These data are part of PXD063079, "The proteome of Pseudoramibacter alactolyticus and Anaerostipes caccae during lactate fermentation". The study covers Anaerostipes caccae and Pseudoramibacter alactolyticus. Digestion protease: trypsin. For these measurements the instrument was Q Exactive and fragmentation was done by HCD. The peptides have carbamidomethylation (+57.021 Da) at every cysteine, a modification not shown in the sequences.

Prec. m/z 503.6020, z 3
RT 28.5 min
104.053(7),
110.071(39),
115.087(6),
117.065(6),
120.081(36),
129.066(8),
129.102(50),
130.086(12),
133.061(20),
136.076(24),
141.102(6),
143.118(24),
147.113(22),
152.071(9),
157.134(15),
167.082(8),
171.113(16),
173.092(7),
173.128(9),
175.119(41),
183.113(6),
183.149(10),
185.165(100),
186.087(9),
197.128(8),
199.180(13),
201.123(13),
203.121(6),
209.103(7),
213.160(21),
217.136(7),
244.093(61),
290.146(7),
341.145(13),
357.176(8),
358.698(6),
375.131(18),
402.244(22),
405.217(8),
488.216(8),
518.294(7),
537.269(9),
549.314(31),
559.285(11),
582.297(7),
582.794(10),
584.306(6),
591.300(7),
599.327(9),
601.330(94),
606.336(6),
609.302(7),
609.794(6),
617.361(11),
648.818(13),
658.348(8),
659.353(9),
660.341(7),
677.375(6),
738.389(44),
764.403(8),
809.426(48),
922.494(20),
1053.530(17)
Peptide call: VIDQMIAHPLTDR (very strong)
PTMs: none
Elemental formula: C65H109N19O20S
Monoisotopic mass: 1507.7817 Da
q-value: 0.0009
From protein: Probable transaldolase (fsa, E6MH36)
Protein positions: 190-202
Protein's organism: Pseudoramibacter alactolyticus
Order not shown by the fragments: V1-I2, D3-I6, P9-T11
Fragment ions:
104.053(7) = M immonium,
110.071(39) = H immonium,
115.087(6) = ?,
117.065(6) = ?,
120.081(36) = ?,
129.066(8) = ?,
129.102(50) = ?,
130.086(12) = ?,
133.061(20) = ?,
136.076(24) = ?,
141.102(6) = ?,
143.118(24) = ?,
147.113(22) = ?,
152.071(9) = ?,
157.134(15) = ?,
167.082(8) = ?,
171.113(16) = ?,
173.092(7) = ?,
173.128(9) = ?,
175.119(41) = y1,
183.113(6) = ?,
183.149(10) = ?,
185.165(100) = a2,
186.087(9) = ?,
197.128(8) = ?,
199.180(13) = ?,
201.123(13) = ?,
203.121(6) = ?,
209.103(7) = int(AH),
213.160(21) = b2,
217.136(7) = ?,
244.093(61) = int(DQ),
290.146(7) = y2,
341.145(13) = ?,
357.176(8) = int(IDQ),
358.698(6) = ?,
375.131(18) = int(DQM),
402.244(22) = ?,
405.217(8) = y7^2+,
488.216(8) = int(IDQM),
518.294(7) = ?,
537.269(9) = ?,
549.314(31) = ?,
559.285(11) = ?,
582.297(7) = y10-H2O^2+,
582.794(10) = y10-NH3^2+,
584.306(6) = y5-NH3,
591.300(7) = ?,
599.327(9) = ?,
601.330(94) = y5,
606.336(6) = ?,
609.302(7) = ?,
609.794(6) = ?,
617.361(11) = ?,
648.818(13) = y11^2+,
658.348(8) = ?,
659.353(9) = ?,
660.341(7) = ?,
677.375(6) = ?,
738.389(44) = y6,
764.403(8) = ?,
809.426(48) = y7,
922.494(20) = ?,
1053.530(17) = ?